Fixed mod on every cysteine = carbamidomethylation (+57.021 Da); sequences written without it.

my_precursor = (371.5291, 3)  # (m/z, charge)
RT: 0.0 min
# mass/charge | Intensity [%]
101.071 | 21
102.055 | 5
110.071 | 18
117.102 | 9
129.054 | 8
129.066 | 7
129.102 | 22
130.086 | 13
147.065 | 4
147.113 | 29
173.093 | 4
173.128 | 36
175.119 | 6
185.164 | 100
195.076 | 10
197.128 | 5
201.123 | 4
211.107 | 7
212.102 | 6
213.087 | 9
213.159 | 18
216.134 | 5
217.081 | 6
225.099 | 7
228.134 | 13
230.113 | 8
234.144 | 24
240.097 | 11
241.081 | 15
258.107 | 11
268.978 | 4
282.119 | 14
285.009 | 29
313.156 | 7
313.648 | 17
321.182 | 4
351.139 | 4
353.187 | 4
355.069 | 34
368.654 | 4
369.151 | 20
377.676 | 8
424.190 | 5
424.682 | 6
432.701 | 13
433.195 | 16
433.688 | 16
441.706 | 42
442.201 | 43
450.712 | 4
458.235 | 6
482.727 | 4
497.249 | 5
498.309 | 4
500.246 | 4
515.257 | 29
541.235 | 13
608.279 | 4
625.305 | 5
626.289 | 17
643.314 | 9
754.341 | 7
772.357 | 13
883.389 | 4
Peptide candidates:
  LVQEQGSHSK: 99%
PTMs: none
Mass error: +2.9 ppm
Share of listed intensity explained: 65%
Backbone bonds with an ion: 8 of 9
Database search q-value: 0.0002
Protein match: Myosin-10 (MYH10, P35580)
Neutral mass: 1111.565 Da
Stretches of unproven order: S7-H8
Peak labels:
mz,ion
185.164,a(2)
442.201,y(8)-17^2
441.706,y(8)-18^2
147.113,y(1)
515.257,y(5)
234.144,y(2)
129.102,y(1)-18
101.071,immonium Q
369.151,int GSHS
110.071,immonium H
213.159,b(2)
313.648,y(6)-17^2
626.289,y(6)-17
282.119,int GSH
772.357,y(7)
228.134,int VQ
130.086,y(1)-17
240.097,int QE-18
258.107,int QE
643.314,y(6)
377.676,y(7)-18^2
230.113,int QE-28
313.156,y(6)-18^2
754.341,y(7)-18
225.099,int SH
458.235,y(4)
497.249,y(5)-18
216.134,y(2)-18
625.305,y(6)-18
102.055,immonium E
500.246,y(9)^2
450.712,y(8)^2
883.389,y(8)-17

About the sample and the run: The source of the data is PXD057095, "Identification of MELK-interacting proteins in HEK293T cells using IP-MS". Species sampled: Homo sapiens. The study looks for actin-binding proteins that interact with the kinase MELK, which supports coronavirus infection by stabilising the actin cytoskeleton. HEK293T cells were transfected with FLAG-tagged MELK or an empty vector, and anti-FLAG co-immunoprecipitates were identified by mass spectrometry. Sample conditions: strain: HEK293T; material: cell lysate; extract: anti-FLAG immunoprecipitate, 3×FLAG peptide eluate; time: 48 h after transfection. Protease used: trypsin. Fragmentation was carried out by HCD, with Q Exactive HF as the instrument.